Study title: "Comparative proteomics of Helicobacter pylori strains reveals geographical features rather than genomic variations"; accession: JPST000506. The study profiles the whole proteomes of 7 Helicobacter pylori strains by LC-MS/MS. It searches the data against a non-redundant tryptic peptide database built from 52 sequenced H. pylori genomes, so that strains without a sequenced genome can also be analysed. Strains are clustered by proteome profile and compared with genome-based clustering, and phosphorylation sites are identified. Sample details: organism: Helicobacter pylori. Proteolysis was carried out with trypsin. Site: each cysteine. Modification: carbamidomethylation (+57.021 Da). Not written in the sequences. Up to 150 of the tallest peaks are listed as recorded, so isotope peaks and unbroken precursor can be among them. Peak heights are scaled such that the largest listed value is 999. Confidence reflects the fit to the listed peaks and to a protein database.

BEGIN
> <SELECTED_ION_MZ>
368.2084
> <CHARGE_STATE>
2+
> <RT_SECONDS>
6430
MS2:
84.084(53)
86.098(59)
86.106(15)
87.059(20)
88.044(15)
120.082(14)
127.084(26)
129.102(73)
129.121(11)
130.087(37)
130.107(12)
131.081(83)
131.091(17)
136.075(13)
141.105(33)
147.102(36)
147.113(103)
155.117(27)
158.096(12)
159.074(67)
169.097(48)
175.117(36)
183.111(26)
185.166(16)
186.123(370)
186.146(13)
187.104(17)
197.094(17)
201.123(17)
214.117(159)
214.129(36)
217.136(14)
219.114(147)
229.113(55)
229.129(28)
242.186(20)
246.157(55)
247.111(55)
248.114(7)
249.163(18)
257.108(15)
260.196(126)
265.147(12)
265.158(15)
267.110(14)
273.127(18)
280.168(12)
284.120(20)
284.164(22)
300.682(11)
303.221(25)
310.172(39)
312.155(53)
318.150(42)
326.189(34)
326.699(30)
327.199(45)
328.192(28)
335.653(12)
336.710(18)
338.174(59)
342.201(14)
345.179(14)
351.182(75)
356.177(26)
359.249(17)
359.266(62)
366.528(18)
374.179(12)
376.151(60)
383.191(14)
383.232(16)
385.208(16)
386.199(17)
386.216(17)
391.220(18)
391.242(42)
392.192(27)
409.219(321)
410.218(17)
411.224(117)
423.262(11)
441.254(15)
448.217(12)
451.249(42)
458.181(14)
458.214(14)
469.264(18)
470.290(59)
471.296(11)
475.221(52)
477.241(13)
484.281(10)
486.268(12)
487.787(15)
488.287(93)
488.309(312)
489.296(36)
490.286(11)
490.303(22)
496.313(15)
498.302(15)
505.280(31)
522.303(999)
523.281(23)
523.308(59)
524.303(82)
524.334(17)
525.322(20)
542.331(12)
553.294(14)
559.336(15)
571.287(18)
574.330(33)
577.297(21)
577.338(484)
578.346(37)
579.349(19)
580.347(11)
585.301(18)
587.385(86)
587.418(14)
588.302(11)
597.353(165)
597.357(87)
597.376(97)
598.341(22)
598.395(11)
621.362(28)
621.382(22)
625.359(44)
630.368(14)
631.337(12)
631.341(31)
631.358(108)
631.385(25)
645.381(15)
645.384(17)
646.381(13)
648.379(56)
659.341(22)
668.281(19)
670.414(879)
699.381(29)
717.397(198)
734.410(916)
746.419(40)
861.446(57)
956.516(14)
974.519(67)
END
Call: SASVMLK 0.70; or something else 0.30
Annotated peaks: 86.098 [Imm-L/I], 129.102 [y1-18], 130.087 [y1-17], 130.107 [y1-18 M+1], 131.081 [a2], 147.113 [y1], 159.074 [b2], 242.186 [y2-18], 260.196 [y2], 280.168 [y5-18^2], 345.179 [b4], 391.242 [y3], 458.214 [b5-18], 559.336 [y5-18], 571.287 [b6-18], 577.338 [y5], 578.346 [y5 M+1], 579.349 [y5 M+2], 580.347 [y5 M+3], 630.368 [y6-18], 631.341 [y6-17], 648.379 [y6]